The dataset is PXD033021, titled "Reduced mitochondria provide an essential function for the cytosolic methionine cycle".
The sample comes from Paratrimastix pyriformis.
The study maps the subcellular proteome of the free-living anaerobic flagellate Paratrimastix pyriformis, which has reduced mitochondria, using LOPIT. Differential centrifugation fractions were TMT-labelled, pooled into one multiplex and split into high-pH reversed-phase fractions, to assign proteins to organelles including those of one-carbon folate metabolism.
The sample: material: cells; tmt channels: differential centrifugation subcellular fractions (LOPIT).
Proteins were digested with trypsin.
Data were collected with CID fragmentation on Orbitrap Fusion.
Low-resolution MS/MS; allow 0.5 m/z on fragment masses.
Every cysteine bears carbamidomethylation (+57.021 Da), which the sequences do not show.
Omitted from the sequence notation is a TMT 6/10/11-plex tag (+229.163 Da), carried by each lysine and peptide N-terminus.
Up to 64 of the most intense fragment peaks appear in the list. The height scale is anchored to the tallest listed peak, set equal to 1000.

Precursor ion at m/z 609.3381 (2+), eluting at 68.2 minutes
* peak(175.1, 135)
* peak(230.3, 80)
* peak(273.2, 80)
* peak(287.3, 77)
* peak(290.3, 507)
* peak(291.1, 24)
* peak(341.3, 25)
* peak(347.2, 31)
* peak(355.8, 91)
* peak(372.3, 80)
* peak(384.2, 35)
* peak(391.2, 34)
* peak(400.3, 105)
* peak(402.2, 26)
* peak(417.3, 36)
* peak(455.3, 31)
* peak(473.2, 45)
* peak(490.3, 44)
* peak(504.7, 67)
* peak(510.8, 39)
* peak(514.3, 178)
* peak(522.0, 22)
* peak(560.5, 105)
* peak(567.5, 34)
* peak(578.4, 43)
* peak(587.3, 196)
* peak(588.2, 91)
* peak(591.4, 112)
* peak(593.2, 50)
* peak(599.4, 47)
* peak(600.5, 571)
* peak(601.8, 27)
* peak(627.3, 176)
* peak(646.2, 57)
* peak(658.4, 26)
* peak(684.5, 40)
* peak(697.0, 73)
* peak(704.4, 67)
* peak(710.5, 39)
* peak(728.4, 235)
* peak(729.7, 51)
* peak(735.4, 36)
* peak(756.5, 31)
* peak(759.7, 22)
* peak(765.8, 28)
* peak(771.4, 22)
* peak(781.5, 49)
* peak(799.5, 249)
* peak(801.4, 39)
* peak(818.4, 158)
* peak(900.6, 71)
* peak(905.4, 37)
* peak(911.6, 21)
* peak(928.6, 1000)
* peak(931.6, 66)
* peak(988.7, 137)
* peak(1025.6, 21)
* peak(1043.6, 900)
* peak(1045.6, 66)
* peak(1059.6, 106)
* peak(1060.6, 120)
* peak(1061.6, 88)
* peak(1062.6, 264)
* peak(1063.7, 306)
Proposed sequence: GINLTAEDR (confidence 99%)
Mass error: +0.2 ppm | Share of listed intensity explained: 66% | Bond coverage: 8 of 8 | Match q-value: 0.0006 | Specificity: one end was not made by the enzyme
Explained peaks: 175.1: y1; 273.2: y2-17; 287.3: b1; 290.3: y2; 372.3: a2; 400.3: b2; 402.2: y3-17; 473.2: y4-17; 490.3: y4; 514.3: b3; 591.4: y5; 600.5: p-18^2; 627.3: b4; 704.4: y6; 710.5: b5-18; 728.4: b5; 781.5: b6-18; 799.5: b6; 801.4: y7-17; 818.4: y7; 900.6: a7; 911.6: b7-17; 928.6: b7; 931.6: y8; 1025.6: b8-18; 1043.6: b8